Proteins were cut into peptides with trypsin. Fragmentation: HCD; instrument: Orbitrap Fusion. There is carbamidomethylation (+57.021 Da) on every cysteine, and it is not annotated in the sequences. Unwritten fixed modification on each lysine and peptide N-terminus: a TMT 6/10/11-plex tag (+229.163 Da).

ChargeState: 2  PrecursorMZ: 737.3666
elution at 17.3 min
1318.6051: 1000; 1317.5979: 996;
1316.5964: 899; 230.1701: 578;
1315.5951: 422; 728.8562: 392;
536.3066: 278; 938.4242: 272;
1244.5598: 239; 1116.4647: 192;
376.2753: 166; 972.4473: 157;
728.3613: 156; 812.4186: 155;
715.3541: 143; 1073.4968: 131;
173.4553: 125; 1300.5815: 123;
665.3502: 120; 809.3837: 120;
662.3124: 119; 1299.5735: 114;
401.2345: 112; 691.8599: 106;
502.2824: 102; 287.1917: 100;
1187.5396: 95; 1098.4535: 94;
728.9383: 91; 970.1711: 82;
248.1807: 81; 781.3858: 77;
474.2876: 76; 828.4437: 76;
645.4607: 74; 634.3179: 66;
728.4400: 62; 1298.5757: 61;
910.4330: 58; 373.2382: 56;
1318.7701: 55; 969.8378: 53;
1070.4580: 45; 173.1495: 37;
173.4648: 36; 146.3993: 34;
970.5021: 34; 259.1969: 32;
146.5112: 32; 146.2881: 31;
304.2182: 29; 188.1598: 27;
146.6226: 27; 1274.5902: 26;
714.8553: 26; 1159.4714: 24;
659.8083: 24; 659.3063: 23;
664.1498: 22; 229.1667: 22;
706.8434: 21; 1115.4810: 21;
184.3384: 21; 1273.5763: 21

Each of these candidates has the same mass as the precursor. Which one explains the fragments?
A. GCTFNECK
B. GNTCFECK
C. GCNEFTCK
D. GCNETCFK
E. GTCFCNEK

Answer: B
Matches among the b and y ions: 8 for A, 14 for B, 6 for C, 4 for D and 4 for E.

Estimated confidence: 99%
Peak annotations:
whole tag 230.1701
precursor-NH3++ 728.8562
y2+ 536.3066
b6+ 938.4242
y1+ 376.2753
y5+ 972.4473
precursor-H2O++ 728.3613
y4+ 812.4186
y6+ 1073.4968
y3+ 665.3502
b5+ 809.3837
b4+ 662.3124
b2+ 401.2345
b3+ 502.2824
b1+ 287.1917
y7+ 1187.5396
b7+ 1098.4535
a5+ 781.3858
a3+ 474.2876
a4+ 634.3179
a6+ 910.4330
a2+ 373.2382
a7+ 1070.4580
a1+ 259.1969